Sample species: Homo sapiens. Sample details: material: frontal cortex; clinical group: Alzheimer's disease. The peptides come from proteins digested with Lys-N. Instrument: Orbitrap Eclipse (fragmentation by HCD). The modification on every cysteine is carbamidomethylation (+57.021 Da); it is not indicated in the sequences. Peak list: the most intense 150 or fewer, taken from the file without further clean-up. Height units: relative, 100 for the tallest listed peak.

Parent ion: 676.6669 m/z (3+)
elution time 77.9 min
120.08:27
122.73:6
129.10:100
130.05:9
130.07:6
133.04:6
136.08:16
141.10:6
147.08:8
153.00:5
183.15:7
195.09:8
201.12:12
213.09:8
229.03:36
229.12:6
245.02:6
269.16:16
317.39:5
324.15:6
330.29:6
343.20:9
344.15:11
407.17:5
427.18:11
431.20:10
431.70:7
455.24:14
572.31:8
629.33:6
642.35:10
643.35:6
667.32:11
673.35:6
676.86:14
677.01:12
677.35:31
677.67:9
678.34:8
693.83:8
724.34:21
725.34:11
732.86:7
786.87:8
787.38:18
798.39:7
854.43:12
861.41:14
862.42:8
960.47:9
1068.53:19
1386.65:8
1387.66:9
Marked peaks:
  269.16 y2
  455.24 y3
  667.32 y5
  724.34 y6
  861.41 y7
  431.20 y7++
  960.47 y8
  1386.65 y12
  693.83 y12++
  786.87 y14++
  343.20 b3
  642.35 b6
  854.43 b8
  1068.53 b10
  787.38 b15++
  344.15 int DID
  427.18 int PDVD
  431.70 y7++ isotope
  643.35 b6 isotope
  725.34 y6 isotope
  862.42 y7 isotope
  1387.66 y12 isotope
Top candidate: KVDIDAPDVDVHGPDWHL (confident)
PTMs: none; Monoisotopic mass: 2026.9749 Da; Intensity explained: 38%; Backbone bonds with an ion: 10 of 17; Observed mass: 2026.979 Da; Stretches of unproven order: K1-D3, D5-A6, P7-D8, V9-D10, P14-D15, H17-L18